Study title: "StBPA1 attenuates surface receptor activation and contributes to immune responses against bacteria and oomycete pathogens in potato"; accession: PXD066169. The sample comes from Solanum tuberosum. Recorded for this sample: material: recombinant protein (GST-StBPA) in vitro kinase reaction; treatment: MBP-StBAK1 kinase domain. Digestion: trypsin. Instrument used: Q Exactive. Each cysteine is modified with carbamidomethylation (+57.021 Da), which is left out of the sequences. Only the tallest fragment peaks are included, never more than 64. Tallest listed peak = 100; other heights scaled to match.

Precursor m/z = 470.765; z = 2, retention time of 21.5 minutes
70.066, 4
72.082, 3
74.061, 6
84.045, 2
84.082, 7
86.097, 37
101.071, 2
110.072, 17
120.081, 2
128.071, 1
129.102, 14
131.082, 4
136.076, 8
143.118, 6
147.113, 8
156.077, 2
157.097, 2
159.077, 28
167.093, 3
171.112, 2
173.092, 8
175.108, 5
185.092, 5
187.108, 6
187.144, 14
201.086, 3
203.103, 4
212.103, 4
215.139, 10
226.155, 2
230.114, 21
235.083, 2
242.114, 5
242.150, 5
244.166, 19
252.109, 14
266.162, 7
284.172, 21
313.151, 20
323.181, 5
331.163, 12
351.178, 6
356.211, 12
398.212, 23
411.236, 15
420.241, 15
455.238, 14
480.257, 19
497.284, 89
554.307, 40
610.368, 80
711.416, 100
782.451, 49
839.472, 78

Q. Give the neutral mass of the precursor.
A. 939.515 Da, obtained as 2 × (m/z − 1.00728).

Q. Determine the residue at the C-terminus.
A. Lysine [K].

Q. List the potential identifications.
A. TGATIVNHK 99%

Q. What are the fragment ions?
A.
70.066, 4 [unassigned]
72.082, 3 [imm. V]
74.061, 6 [a1+]
84.045, 2 [unassigned]
84.082, 7 [imm. K-NH3]
86.097, 37 [imm. L/I]
101.071, 2 [unassigned]
110.072, 17 [imm. H]
120.081, 2 [unassigned]
128.071, 1 [unassigned]
129.102, 14 [y1-H2O+]
131.082, 4 [a2+]
136.076, 8 [unassigned]
143.118, 6 [unassigned]
147.113, 8 [y1+]
156.077, 2 [unassigned]
157.097, 2 [unassigned]
159.077, 28 [b2+]
167.093, 3 [unassigned]
171.112, 2 [unassigned]
173.092, 8 [internal AT]
175.108, 5 [unassigned]
185.092, 5 [unassigned]
187.108, 6 [unassigned]
187.144, 14 [internal TI-CO]
201.086, 3 [unassigned]
203.103, 4 [unassigned]
212.103, 4 [b3-H2O+]
215.139, 10 [internal TI]
226.155, 2 [unassigned]
230.114, 21 [b3+]
235.083, 2 [unassigned]
242.114, 5 [unassigned]
242.150, 5 [unassigned]
244.166, 19 [unassigned]
252.109, 14 [internal NH]
266.162, 7 [y2-H2O+]
284.172, 21 [y2+]
313.151, 20 [b4-H2O+]
323.181, 5 [unassigned]
331.163, 12 [b4+]
351.178, 6 [internal VNH]
356.211, 12 [y6++]
398.212, 23 [y3+]
411.236, 15 [y8-H2O++]
420.241, 15 [y8++]
455.238, 14 [unassigned]
480.257, 19 [y4-NH3+]
497.284, 89 [y4+]
554.307, 40 [unassigned]
610.368, 80 [y5+]
711.416, 100 [y6+]
782.451, 49 [y7+]
839.472, 78 [y8+]

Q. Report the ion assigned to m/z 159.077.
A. That peak, m/z 159.077, is b2+: the first 2 residues (TG), charge 1+.